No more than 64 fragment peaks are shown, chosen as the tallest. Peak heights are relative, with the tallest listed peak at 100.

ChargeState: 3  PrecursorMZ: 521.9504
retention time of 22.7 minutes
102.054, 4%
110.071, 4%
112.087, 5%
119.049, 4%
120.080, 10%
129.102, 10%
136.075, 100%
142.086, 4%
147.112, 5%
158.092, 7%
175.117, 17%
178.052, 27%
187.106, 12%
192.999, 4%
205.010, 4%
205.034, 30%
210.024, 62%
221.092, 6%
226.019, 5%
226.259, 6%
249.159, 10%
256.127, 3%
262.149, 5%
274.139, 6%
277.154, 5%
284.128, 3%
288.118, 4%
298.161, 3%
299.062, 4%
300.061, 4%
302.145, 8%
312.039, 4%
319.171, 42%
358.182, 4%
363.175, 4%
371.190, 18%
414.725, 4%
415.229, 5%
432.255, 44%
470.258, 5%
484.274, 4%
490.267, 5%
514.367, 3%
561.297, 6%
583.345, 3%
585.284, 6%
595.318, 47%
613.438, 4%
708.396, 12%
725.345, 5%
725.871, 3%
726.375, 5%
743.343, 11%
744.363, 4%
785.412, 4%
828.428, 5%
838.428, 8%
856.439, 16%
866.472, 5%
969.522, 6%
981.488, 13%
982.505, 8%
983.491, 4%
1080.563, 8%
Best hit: IPSK[Carboxymethyl]VDSALYLGSR
Conf.: likely, 70%
Competing matches: anything else [unlikely, 30%]
Labelled peaks:
* 112.087 = imm R-NH3
* 136.075 = imm Y
* 158.092 = y1-NH3
* 175.117 = y1
* 249.159 = internal LY-CO
* 256.127 = internal SK[Carboxymethyl]-H2O
* 262.149 = y2
* 274.139 = internal SK[Carboxymethyl]
* 277.154 = internal LY
* 298.161 = y5++
* 302.145 = y3-NH3
* 319.171 = y3
* 371.190 = internal PSK[Carboxymethyl]
* 415.229 = y4-NH3
* 432.255 = y4
* 470.258 = internal PSK[Carboxymethyl]V
* 484.274 = b4
* 583.345 = b5
* 585.284 = internal PSK[Carboxymethyl]VD
* 595.318 = y5
* 708.396 = y6
* 725.871 = y13++
* 726.375 = y13++ 13C
* 785.412 = b7
* 838.428 = b8-H2O
* 856.439 = b8
* 866.472 = y8
* 969.522 = b9
* 981.488 = y9
* 1080.563 = y10

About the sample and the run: Digest: trypsin. Spectrometer: Orbitrap Exploris 480.